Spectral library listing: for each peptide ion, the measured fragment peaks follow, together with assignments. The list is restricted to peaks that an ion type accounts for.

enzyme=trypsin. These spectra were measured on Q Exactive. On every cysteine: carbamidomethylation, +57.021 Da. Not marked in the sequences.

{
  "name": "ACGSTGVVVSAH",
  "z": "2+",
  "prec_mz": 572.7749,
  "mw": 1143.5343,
  "peak_list": [[110.072, 216, "imm(H)"], [133.043, 122, "imm(C(cam))"], [156.077, 999, "y1"], [204.080, 404, "a2"], [218.060, 110, "int CG"], [227.114, 278, "y2"], [232.075, 592, "b2"], [256.165, 286, "int GVV"], [258.145, 98, "int TGV"], [268.166, 88, "int VVS-H2O"], [286.176, 85, "int VVS"], [287.081, 83, "int CGS-H2O"], [289.096, 126, "b3"], [305.092, 114, "int CGS"], [314.146, 674, "y3"], [357.214, 91, "int TGVV"], [413.215, 569, "y4"], [512.282, 444, "y5"], [611.351, 150, "y6"], [668.373, 412, "y7"], [769.422, 278, "y8"], [856.455, 102, "y9"], [895.465, 115, "y10-H2O"], [913.476, 532, "y10"]]
}
Estimated probability: 0.99

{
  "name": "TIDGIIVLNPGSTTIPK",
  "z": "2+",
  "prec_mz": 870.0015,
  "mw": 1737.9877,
  "peak_list": [[129.102, 635, "y1-H2O"], [147.113, 251, "y1"], [187.144, 681, "a2"], [215.139, 314, "b2"], [244.166, 390, "y2"], [286.140, 341, "int IDG"], [369.177, 444, "b4-H2O"], [387.188, 433, "b4"], [399.224, 256, "int IDGI"], [472.277, 196, "a5"], [482.262, 491, "b5-H2O"], [500.273, 194, "b5"], [557.295, 258, "int PGSTTI"], [595.348, 145, "b6-H2O"], [646.374, 210, "y6"], [800.452, 999, "y8"], [914.495, 411, "y9"], [1027.585, 368, "y10"], [1126.645, 644, "y11"], [1239.729, 656, "y12"]]
}
Estimated probability: 0.99

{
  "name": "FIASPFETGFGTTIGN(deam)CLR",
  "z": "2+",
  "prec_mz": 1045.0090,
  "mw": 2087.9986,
  "peak_list": [[157.097, 22, "int SP-CO"], [159.076, 49, "int AS"], [175.119, 88, "y1"], [185.092, 30, "int SP"], [217.133, 160, "int PF-CO"], [233.165, 463, "a2"], [245.129, 200, "int PF"], [249.123, 19, "int FE-CO"], [261.160, 337, "b2"], [277.119, 28, "int FE"], [288.203, 20, "y2"], [314.151, 21, "int SPF-H2O"], [332.160, 19, "int SPF"], [332.197, 150, "b3"], [374.171, 219, "int PFE"], [401.218, 29, "b4-H2O"], [419.229, 27, "b4"], [448.234, 790, "y3"], [461.203, 53, "int SPFE"], [475.218, 53, "int PFET"], [545.249, 32, "y4-H2O"], [546.235, 30, "y4-NH3"], [563.260, 136, "y4"], [620.283, 395, "y5"], [679.306, 22, "int PFETGF"], [733.368, 122, "y6"], [834.414, 162, "y7"], [935.463, 123, "y8"], [992.484, 589, "y9"], [1139.553, 271, "y10"], [1196.577, 778, "y11"], [1279.614, 40, "y12-H2O"], [1297.625, 707, "y12"], [1408.644, 36, "y13-H2O"], [1426.661, 355, "y13"], [1573.726, 201, "y14"], [1670.788, 999, "y15"], [1757.815, 41, "y16"], [1828.850, 223, "y17"]]
}
Estimated probability: 0.99